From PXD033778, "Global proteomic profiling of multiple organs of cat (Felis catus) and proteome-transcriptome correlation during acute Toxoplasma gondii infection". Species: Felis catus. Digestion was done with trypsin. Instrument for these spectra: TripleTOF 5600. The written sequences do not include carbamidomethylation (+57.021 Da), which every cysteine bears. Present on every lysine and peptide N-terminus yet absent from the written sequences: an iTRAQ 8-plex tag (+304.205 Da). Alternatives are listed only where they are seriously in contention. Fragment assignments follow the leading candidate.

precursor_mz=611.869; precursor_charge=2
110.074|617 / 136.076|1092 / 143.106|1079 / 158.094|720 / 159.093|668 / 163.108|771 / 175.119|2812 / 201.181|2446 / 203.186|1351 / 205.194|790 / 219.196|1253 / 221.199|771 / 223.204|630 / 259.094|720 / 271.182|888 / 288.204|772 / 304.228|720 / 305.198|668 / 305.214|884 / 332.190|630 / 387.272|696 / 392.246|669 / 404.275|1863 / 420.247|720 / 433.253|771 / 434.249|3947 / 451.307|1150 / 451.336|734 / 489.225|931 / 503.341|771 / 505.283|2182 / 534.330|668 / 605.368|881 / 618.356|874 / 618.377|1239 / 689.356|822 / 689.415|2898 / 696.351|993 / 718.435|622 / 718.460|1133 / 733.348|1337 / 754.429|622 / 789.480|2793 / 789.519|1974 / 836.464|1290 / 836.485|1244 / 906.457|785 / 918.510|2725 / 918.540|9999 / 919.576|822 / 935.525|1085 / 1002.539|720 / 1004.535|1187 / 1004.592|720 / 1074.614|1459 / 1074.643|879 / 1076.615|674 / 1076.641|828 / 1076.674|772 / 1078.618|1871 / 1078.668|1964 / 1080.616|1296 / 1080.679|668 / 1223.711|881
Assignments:
mz,ion
175.119,y1
288.204,y2
387.272,y3
534.330,y4
605.368,y5
718.460,y6
434.249,b1
505.283,b2
618.377,b3
689.415,b4
836.485,b5
158.094,y1-NH3
271.182,y2-NH3
305.214,cleaved tag
Putative IDs:
#1 EALAFVIR 99%
Modifications: only the fixed ones | Monoisotopic mass: 1221.7388 Da | Bond coverage: 7 of 7 | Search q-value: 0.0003 | Organism: Felis catus | Observed mass: 1221.723 Da